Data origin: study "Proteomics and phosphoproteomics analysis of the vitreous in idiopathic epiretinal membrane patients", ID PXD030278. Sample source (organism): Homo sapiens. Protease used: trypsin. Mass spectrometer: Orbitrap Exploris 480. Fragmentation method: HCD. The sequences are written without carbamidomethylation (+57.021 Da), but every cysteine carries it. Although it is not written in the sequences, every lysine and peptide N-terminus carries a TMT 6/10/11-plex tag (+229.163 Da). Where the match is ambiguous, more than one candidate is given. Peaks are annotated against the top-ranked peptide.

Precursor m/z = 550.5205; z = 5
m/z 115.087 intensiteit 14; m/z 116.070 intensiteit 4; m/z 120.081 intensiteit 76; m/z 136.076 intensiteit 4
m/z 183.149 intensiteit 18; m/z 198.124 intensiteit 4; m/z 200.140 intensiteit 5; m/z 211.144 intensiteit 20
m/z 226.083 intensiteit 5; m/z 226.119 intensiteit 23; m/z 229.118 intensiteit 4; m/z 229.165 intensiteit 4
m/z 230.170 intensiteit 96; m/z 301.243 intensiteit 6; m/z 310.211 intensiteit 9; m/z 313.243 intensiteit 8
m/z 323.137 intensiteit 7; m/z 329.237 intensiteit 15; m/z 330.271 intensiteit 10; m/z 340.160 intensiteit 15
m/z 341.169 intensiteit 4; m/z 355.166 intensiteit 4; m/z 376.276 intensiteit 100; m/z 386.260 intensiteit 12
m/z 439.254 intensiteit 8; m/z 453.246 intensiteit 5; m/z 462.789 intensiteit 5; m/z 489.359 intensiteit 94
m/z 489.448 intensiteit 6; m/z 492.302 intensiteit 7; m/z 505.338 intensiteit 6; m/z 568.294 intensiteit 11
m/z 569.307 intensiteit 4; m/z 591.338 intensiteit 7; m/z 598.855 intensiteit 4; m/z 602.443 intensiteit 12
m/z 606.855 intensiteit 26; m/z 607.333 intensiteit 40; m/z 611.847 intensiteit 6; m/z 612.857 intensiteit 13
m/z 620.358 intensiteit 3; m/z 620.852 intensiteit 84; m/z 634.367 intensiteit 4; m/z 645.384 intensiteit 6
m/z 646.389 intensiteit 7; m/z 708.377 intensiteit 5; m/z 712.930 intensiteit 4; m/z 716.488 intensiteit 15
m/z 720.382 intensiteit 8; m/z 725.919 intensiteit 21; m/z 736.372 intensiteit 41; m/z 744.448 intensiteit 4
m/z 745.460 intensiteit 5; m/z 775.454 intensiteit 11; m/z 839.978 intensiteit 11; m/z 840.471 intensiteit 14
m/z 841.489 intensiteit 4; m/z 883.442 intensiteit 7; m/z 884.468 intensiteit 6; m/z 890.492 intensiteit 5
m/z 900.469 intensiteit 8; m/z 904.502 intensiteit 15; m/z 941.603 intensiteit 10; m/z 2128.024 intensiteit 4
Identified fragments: none made
Possible sequences: no confident match